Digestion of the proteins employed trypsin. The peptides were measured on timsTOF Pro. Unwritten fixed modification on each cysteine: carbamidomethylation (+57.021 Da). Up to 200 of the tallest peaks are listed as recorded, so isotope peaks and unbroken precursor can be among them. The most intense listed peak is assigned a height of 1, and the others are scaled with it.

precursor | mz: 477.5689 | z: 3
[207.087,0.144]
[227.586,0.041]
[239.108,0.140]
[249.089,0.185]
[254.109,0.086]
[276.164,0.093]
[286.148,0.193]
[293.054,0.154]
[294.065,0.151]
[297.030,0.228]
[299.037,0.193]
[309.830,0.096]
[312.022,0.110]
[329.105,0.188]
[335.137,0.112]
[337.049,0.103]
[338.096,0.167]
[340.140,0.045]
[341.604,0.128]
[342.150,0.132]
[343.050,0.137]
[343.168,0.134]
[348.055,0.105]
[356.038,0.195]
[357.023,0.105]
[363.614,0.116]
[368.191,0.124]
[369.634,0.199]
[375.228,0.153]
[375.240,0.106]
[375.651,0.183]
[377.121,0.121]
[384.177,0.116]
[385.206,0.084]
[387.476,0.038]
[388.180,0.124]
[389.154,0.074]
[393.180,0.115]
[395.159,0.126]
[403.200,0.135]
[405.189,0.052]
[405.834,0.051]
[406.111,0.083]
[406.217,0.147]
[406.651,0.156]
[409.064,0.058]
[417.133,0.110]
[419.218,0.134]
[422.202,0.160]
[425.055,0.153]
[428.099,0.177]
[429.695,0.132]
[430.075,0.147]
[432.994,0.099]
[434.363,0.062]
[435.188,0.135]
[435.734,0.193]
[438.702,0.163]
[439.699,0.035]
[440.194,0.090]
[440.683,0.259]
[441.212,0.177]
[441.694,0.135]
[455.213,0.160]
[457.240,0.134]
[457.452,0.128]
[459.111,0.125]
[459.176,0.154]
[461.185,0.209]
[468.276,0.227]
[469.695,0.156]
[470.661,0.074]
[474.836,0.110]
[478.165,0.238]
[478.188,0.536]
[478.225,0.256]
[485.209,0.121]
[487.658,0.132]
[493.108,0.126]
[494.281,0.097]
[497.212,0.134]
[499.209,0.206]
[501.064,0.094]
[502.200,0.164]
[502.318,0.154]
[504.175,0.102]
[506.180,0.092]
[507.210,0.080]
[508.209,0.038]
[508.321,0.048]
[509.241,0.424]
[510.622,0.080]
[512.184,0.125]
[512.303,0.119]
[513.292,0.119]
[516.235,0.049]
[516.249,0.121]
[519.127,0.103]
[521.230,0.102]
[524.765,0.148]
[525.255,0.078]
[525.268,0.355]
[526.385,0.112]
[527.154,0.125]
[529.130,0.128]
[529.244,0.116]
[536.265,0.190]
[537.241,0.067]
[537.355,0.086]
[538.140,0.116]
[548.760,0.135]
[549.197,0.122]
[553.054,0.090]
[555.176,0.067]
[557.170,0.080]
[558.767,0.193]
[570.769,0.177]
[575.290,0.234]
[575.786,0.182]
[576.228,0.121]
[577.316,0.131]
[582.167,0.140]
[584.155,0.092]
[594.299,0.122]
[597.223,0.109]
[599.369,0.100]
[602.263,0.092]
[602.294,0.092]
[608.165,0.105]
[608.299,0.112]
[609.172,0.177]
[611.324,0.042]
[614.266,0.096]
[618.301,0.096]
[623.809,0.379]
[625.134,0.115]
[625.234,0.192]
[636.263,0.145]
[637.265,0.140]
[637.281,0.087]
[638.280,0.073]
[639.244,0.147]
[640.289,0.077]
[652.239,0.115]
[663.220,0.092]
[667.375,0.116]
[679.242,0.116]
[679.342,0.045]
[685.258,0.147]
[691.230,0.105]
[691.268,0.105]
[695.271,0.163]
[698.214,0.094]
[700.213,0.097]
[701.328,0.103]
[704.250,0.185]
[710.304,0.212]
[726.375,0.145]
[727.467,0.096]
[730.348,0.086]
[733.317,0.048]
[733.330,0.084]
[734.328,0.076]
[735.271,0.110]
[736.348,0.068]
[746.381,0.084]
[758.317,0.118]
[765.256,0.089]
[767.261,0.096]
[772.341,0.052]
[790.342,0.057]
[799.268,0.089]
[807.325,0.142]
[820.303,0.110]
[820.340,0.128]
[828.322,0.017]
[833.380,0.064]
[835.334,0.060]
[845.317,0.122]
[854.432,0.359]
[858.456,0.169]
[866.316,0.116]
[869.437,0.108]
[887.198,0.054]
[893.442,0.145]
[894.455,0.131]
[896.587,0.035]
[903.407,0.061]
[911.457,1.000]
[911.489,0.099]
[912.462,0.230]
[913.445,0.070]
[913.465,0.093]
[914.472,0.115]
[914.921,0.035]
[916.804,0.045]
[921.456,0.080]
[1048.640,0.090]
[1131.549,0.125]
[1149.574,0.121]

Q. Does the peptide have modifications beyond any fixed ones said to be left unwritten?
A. No, there is none to report.

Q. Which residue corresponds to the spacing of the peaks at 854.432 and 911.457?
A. Measured gap 57.025 versus residue mass 57.021: a match to glycine (G).

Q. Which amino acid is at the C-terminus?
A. Arginine, i.e. R.

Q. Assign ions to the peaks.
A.
m/z 276.164: y2
m/z 375.228: y3
m/z 419.218: y7-17^2
m/z 494.281: y4-18
m/z 512.303: y4
m/z 516.249: y9-17^2
m/z 524.765: y9^2
m/z 575.290: y10^2
m/z 623.809: y11^2
m/z 726.375: y6
m/z 820.340: b8
m/z 854.432: y7
m/z 893.442: y8-18
m/z 911.457: y8
m/z 912.462: y8 M+1
m/z 913.465: y8 M+2
m/z 1131.549: y10-18
m/z 1149.574: y10

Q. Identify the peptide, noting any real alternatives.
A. SPPTHGQDVHVTR, firm, 99%

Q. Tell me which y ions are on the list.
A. y2, y3, y4, y6, y7, y8, y9, y10 and y11.

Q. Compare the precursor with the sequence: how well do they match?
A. The calculated m/z is 477.5760, so the error is -14.9 ppm.

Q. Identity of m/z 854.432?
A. You are looking at y7 at m/z 854.432, which corresponds to the last 7 residues (QDVHVTR), charge 1+.

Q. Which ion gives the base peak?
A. At m/z 911.457: y8, corresponding to the last 8 residues (GQDVHVTR), charge 1+.